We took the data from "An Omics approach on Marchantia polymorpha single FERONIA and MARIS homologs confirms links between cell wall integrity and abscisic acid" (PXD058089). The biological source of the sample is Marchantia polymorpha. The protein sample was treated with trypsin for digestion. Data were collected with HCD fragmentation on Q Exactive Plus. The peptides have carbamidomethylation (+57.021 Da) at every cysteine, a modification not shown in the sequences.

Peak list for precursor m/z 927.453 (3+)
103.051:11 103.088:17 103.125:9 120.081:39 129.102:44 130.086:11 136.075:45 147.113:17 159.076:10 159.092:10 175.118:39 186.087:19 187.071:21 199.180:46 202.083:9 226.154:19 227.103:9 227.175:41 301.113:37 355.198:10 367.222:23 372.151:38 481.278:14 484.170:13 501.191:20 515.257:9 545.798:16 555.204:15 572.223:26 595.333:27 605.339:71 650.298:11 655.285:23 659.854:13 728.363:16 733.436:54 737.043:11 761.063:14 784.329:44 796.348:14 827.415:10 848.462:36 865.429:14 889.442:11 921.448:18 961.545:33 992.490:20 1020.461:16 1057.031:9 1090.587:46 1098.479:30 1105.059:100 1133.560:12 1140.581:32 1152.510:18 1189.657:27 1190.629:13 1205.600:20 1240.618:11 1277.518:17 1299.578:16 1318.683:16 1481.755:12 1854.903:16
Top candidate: DANAEAPKEPEFYEVELDKPYGLR
Probability correct: 99%
Molecular formula: C125H186N30O42; Calculated monoisotopic mass: 2779.3341 Da; Organism: Marchantia polymorpha
Labelled peaks: {"Imm-F": 120.08, "Imm-Y": 136.08, "a2": 159.08, "y1": 175.12, "internal AN": 186.09, "b2": 187.07, "internal PK": 226.15, "internal EP": 227.10, "b3": 301.11, "internal PKE": 355.20, "y6 2+": 367.22, "b4": 372.15, "y8 2+": 481.28, "b5-NH3": 484.17, "b5": 501.19, "y9 2+": 545.80, "b6-NH3": 555.20, "b6": 572.22, "y10 2+": 595.33, "y5": 605.34, "b12 2+": 650.30, "y11 2+": 659.85, "internal PKEPEF": 728.36, "y6": 733.44, "b14 2+": 796.35, "y21 3+": 827.42, "y7": 848.46, "y22 3+": 865.43, "precursor-H2O 3+": 921.45, "y8": 961.55, "y16 2+": 992.49, "y9": 1090.59, "y18 2+": 1105.06, "y19 2+": 1140.58, "b11": 1152.51, "y10": 1189.66, "y21 2+": 1240.62, "b12": 1299.58, "y11": 1318.68, "y12": 1481.76, "y15": 1854.90}